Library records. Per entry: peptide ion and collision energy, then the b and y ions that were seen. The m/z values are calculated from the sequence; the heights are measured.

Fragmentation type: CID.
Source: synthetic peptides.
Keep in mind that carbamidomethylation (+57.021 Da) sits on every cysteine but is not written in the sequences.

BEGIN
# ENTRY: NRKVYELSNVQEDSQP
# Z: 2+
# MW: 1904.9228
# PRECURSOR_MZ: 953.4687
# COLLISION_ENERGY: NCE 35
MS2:
399.246   1 [b3]
498.315   3 [b4]
552.793   1 [b9++]
661.378   4 [b5]
666.357   1 [b11++]
703.289   2 [y6]
730.878   2 [b12++]
788.392   24 [b13++]
790.421   7 [b6]
831.908   8 [b14++]
896.447   100 [y15++]
903.505   10 [b7]
990.537   3 [b8]
1104.580   5 [b9]
1203.648   12 [b10]
1331.707   5 [b11]
1408.623   1 [y12]
1460.749   3 [b12]
1575.776   5 [b13]
1662.808   2 [b14]
END

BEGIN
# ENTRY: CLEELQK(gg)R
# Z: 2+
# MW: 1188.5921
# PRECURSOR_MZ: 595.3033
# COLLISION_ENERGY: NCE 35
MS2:
175.119   21 [y1]
274.122   51 [b2]
394.225   2 [y5++]
403.165   47 [b3]
417.257   40 [y2]
458.746   21 [y6++]
508.247   7 [b7++]
515.288   36 [y7++]
532.207   37 [b4]
545.315   92 [y3]
645.291   19 [b5]
658.399   47 [y4]
773.350   13 [b6]
787.442   71 [y5]
916.485   100 [y6]
1015.488   17 [b7]
1029.569   2 [y7]
END

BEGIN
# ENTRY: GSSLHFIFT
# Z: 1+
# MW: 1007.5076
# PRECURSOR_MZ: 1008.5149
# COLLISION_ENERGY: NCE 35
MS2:
380.218   3 [y3]
482.236   9 [b5]
629.304   41 [b6]
664.345   10 [y5]
742.388   93 [b7]
777.429   2 [y6]
864.461   2 [y7]
889.457   100 [b8]
END

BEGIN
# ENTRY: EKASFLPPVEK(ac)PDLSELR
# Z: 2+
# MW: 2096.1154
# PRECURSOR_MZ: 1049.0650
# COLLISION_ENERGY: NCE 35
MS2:
504.278   1 [y4]
617.362   9 [y5]
676.366   12 [b6]
711.385   13 [y12++]
773.419   1 [b7]
829.441   10 [y7]
870.472   1 [b8]
969.540   2 [b9]
984.544   4 [y17++]
999.547   8 [y8]
1098.583   3 [b10]
1128.589   4 [y9]
1227.658   1 [y10]
1268.688   3 [b11]
1324.711   7 [y11]
1421.763   100 [y12]
1480.768   5 [b13]
1534.848   7 [y13]
1681.916   1 [y14]
1809.927   1 [b16]
END

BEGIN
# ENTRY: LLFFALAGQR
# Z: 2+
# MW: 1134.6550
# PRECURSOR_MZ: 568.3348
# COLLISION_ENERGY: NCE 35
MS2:
175.119   6 [y1]
227.175   25 [b2]
303.178   9 [y2]
308.182   2 [y6++]
360.199   100 [y3]
374.244   20 [b3]
381.716   4 [y7++]
431.236   71 [y4]
455.251   61 [y8++]
511.793   10 [y9++]
521.312   18 [b4]
544.320   58 [y5]
592.349   29 [b5]
615.357   56 [y6]
705.433   49 [b6]
762.426   52 [y7]
776.471   71 [b7]
833.492   11 [b8]
909.494   95 [y8]
961.551   12 [b9]
1022.578   3 [y9]
END

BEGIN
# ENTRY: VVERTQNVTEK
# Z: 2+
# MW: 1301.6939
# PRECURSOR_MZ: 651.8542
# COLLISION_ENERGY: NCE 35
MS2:
199.144   3 [b2]
276.155   15 [y2]
328.187   2 [b3]
377.203   49 [y3]
414.222   8 [b7++]
463.756   6 [b8++]
476.271   11 [y4]
484.288   11 [b4]
488.265   53 [y8++]
514.280   12 [b9++]
552.786   18 [y9++]
578.801   5 [b10++]
585.336   7 [b5]
590.314   17 [y5]
602.320   18 [y10++]
713.394   25 [b6]
718.373   6 [y6]
819.421   15 [y7]
827.437   40 [b7]
926.505   100 [b8]
975.522   6 [y8]
1027.553   67 [b9]
1104.564   15 [y9]
1156.596   92 [b10]
END

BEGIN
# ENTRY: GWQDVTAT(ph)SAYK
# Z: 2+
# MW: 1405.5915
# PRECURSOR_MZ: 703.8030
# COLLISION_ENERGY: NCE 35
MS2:
244.108   21 [b2]
310.176   24 [y2]
360.652   2 [y6++]
372.167   13 [b3]
381.213   10 [y3]
460.710   4 [y8++]
468.245   71 [y4]
487.194   18 [b4]
518.223   11 [y9++]
582.253   47 [y10++]
586.262   66 [b5]
649.259   3 [y5]
675.292   11 [y11++]
687.310   54 [b6]
720.296   1 [y6]
821.344   100 [y7]
920.412   17 [y8]
939.361   11 [b8]
1026.393   3 [b9]
1035.439   37 [y9]
1097.430   10 [b10]
1163.498   14 [y10]
1260.493   17 [b11]
END

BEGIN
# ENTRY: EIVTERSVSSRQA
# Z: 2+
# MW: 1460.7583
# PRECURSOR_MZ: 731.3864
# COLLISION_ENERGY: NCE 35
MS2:
243.134   3 [b2]
324.177   1 [y6++]
342.202   4 [b3]
443.250   4 [b4]
445.744   54 [y8++]
461.247   9 [y4]
501.267   4 [b9++]
510.265   7 [y9++]
544.783   19 [b10++]
548.279   21 [y5]
560.789   7 [y10++]
572.293   4 [b5]
610.323   9 [y11++]
622.833   49 [b11++]
647.347   13 [y6]
666.865   100 [y12++]
686.863   93 [b12++]
734.379   4 [y7]
815.426   4 [b7]
890.480   3 [y8]
914.494   18 [b8]
1001.526   9 [b9]
1019.523   3 [y9]
1088.558   6 [b10]
1244.659   3 [b11]
END

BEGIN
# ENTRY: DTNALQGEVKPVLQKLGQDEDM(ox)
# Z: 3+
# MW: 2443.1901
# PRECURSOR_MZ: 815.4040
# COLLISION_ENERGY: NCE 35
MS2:
281.080   3 [y2]
331.125   3 [b3]
402.162   13 [b4]
410.123   2 [y3]
515.246   16 [b5]
525.150   6 [y4]
540.237   2 [y9++]
596.779   4 [y10++]
626.830   6 [b12++]
643.305   10 [b6]
653.208   4 [y5]
683.372   7 [b13++]
694.840   17 [y12++]
700.326   4 [b7]
710.230   12 [y6]
747.402   6 [b14++]
758.887   17 [y13++]
823.314   10 [y7]
829.369   4 [b8]
867.991   23 [b16++]
872.943   11 [y15++]
896.502   12 [b17++]
901.454   100 [y16++]
928.437   13 [b9]
951.409   9 [y8]
960.531   24 [b18++]
965.483   73 [y17++]
1018.045   10 [b19++]
1022.025   63 [y18++]
1056.532   5 [b10]
1057.544   17 [y19++]
1079.467   5 [y9]
1082.566   24 [b20++]
1114.565   16 [y20++]
1140.079   35 [b21++]
1192.551   4 [y10]
1252.653   3 [b12]
1365.737   2 [b13]
1388.673   4 [y12]
1493.796   2 [b14]
END

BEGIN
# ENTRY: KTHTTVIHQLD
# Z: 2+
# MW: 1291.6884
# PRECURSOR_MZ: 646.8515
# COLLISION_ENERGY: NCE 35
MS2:
230.150   2 [b2]
367.209   3 [b3]
375.187   4 [y3]
459.761   13 [b8++]
468.257   12 [b4]
512.246   21 [y4]
523.791   66 [b9++]
532.280   19 [y9++]
569.304   4 [b5]
580.333   100 [b10++]
582.804   18 [y10++]
625.330   19 [y5]
668.373   9 [b6]
724.399   4 [y6]
781.457   18 [b7]
825.446   8 [y7]
918.516   21 [b8]
926.494   17 [y8]
1046.574   3 [b9]
1063.553   7 [y9]
1164.601   5 [y10]
END

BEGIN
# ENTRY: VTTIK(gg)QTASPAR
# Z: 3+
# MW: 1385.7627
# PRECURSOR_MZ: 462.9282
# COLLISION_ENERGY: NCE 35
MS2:
172.108   1 [y3++]
201.123   24 [b2]
215.624   2 [y4++]
302.171   5 [b3]
329.200   1 [b5++]
343.209   16 [y3]
365.696   7 [y7++]
393.229   6 [b6++]
415.255   9 [b4]
430.241   61 [y4]
443.753   21 [b7++]
479.272   16 [b8++]
486.765   24 [y8++]
501.278   29 [y5]
522.788   8 [b9++]
543.307   15 [y9++]
593.831   100 [y10++]
602.326   15 [y6]
644.354   20 [y11++]
657.393   8 [b5]
730.384   1 [y7]
785.452   2 [b6]
886.499   1 [b7]
END

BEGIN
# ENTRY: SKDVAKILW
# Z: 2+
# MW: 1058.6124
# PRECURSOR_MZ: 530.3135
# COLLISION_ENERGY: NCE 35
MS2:
205.097   100 [y1]
216.134   9 [b2]
315.702   34 [y5++]
318.181   9 [y2]
331.161   6 [b3]
371.727   3 [b7++]
428.269   16 [b8++]
430.230   6 [b4]
486.797   6 [y8++]
501.267   6 [b5]
559.360   6 [y4]
629.362   6 [b6]
630.397   19 [y5]
729.466   12 [y6]
742.446   12 [b7]
844.493   38 [y7]
855.530   38 [b8]
END

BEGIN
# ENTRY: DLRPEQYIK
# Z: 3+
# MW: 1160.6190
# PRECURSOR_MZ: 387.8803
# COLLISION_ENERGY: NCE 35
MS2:
147.113   2 [y1]
193.113   2 [b3++]
229.118   9 [b2]
260.197   2 [y2]
276.163   1 [y4++]
306.161   2 [b5++]
370.190   13 [b6++]
423.260   10 [y3]
451.722   1 [b7++]
467.261   100 [y7++]
508.264   1 [b8++]
523.803   4 [y8++]
551.319   4 [y4]
611.315   1 [b5]
777.414   1 [y6]
END